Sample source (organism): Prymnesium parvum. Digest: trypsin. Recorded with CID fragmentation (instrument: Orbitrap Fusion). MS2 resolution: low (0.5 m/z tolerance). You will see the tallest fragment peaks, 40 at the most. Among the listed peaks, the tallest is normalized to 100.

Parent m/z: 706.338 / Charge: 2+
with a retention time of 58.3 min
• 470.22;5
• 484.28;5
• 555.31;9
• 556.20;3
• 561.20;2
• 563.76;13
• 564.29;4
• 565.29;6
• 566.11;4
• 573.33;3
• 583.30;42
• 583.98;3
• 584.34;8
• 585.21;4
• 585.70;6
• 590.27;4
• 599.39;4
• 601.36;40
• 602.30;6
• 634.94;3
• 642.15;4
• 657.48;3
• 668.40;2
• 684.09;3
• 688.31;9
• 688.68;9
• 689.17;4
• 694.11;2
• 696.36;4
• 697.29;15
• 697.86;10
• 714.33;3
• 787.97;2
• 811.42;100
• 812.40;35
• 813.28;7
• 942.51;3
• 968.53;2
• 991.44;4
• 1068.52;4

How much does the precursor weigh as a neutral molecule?
The expression (m/z − 1.00728) × 2 evaluates to 1410.661 Da.

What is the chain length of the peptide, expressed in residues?
Residues: 13.

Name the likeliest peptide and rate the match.
ELTTGVPGYEM[Oxidation]AK (confidence 99%)

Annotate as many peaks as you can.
{"y7": 811.42, "b6-H2O": 583.30, "b6": 601.36, "y7 M+1": 812.40, "b6 M+1": 602.30, "y6-H2O": 696.36, "y10": 1068.52, "a6": 573.33, "y5": 657.48, "y6": 714.33}

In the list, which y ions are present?
y5, y6, y7 and y10.